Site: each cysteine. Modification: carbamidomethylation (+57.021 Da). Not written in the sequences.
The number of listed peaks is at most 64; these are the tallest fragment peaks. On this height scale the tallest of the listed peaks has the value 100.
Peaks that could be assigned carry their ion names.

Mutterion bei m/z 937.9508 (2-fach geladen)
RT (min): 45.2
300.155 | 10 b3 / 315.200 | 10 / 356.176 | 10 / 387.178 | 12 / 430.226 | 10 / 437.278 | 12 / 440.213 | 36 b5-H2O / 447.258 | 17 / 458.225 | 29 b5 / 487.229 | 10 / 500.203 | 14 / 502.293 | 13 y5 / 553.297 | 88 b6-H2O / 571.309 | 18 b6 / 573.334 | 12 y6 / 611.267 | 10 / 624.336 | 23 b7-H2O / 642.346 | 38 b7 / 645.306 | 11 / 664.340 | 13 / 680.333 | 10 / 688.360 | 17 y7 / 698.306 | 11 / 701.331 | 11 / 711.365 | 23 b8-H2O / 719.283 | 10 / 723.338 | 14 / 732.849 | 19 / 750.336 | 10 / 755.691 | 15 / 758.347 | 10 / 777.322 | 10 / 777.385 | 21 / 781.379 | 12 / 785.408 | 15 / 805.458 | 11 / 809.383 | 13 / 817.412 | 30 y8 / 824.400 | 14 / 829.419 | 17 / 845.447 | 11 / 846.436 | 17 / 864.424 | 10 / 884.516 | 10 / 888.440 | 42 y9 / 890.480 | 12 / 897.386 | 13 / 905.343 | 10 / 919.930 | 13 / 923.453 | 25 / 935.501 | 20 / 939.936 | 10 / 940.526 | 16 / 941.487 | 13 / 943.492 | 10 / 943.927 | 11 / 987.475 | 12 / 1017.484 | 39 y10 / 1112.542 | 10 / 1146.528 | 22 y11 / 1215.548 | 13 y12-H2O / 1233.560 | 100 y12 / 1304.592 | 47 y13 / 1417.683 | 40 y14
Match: DIAGTLASEEAEDAGQVAK 99%
Modifications: none
Calculated monoisotopic mass: 1873.8905 Da
Share of listed intensity explained: 53%
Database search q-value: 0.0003
Order not fixed by the main ion series: D1-A3, G4-T5, G15-K19

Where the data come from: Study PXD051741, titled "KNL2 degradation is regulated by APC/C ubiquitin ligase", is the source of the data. Material from Arabidopsis thaliana was analysed. Experimental condition: extract: IgG bead affinity purification, in-gel tryptic digest. Protease used: trypsin. MS used: maXis.